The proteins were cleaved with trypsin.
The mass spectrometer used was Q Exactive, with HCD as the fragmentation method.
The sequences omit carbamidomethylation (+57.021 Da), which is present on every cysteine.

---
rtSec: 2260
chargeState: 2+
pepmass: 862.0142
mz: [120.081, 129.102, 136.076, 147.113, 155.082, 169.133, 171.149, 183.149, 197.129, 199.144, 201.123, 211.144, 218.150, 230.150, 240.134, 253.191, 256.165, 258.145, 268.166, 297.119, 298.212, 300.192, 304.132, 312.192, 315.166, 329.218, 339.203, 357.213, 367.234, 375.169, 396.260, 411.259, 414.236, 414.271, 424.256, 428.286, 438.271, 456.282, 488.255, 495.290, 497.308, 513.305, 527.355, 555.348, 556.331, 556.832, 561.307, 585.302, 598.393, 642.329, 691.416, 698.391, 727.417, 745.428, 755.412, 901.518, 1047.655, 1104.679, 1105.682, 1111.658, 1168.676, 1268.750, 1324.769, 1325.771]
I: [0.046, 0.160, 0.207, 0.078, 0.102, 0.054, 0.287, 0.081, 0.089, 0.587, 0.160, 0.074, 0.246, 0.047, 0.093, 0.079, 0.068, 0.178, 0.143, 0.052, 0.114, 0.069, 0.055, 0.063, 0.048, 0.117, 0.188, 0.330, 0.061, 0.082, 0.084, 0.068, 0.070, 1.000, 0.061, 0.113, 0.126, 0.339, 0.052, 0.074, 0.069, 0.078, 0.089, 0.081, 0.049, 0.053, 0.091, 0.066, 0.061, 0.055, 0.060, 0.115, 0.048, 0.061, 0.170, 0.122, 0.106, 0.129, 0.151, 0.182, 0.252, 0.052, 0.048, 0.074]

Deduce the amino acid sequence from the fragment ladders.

Given a precursor m/z of 862.0142 and a charge of 2+, the neutral mass equals 1722.014 Da.

Reading from the C-terminal end, the y series starts at water plus a proton (19.018):
y1 147.113: +128.095 = K
y2 218.150: +71.037 = A
y4 414.271: +196.121 = a mass that would fit P + V
y5 527.355: +113.084 = L/I
y6 598.393: +71.038 = A
y7 745.428: +147.035 = M(+15.99)
y 901.518: +156.090 = a mass that would fit R, or G + V
y 1111.658: +210.140 = a mass that would fit L/I + P
y 1168.676: +57.018 = G
y 1324.769: +156.093 = a mass that would fit R, or G + V
How far from the last y ion to MH+? 398.25 = a gap, not read here

b series, N-terminal residue first, counted from a proton (1.007):
b2 199.144: +198.137 = tentatively V + V
b3 298.212: +99.068 = V
b5 456.282: +158.070 = a mass that would fit A + S, or G + T
b6 555.348: +99.066 = V

The complement of y 1324.769 lies 101.05 from b 298.212: T
The complement of y 1324.769 lies 57.02 from b 456.282: G

Together the steps give [198.137]VTGVG[210.140][156.090]M(ox)AL[196.121]AK, with each open stretch written as its mass. Leu and Ile weigh the same, so both are written L.

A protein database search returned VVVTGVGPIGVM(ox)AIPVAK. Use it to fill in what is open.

The gap of 198.137 is VV, calculated 198.137.
The gap of 210.140 is PI, calculated 210.137.
The gap of 156.090 is GV, calculated 156.090.
The gap of 196.121 is PV, calculated 196.121.
The peptide's calculated mass is 1722.011 Da.

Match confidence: 99%
Fragment matches: {"y1": 147.113, "y2": 218.150, "y4": 414.271, "y5": 527.355, "y6": 598.393, "y7": 745.428, "y9": 901.518, "y11": 1111.658, "y11^2": 556.331, "y12": 1168.676, "y14": 1324.769, "b2": 199.144, "b3": 298.212, "b5": 456.282, "b6": 555.348, "y1-H2O": 129.102, "y2-NH3": 201.123, "y3-NH3": 300.192, "y4-H2O": 396.260, "y11-CH4SO": 1047.655, "y12-CH4SO": 1104.679, "b5-H2O": 438.271, "b8-H2O": 691.416, "a2": 171.149, "a5": 428.286, "internal-GP": 155.082, "internal-PV-CO": 169.133, "internal-PI-CO": 183.149, "internal-PV": 197.129, "internal-PI": 211.144, "internal-VTG-H2O": 240.134, "internal-VTG": 258.145, "internal-GPI": 268.166, "internal-GVM(ox)": 304.132, "internal-TGVG": 315.166, "internal-VVTG": 357.213, "internal-VGPI": 367.234, "internal-GVM(ox)A": 375.169, "internal-PIGVM(ox)A": 585.302, "y11^2 iso1": 556.832, "y12-CH4SO iso1": 1105.682, "y14 iso1": 1325.771}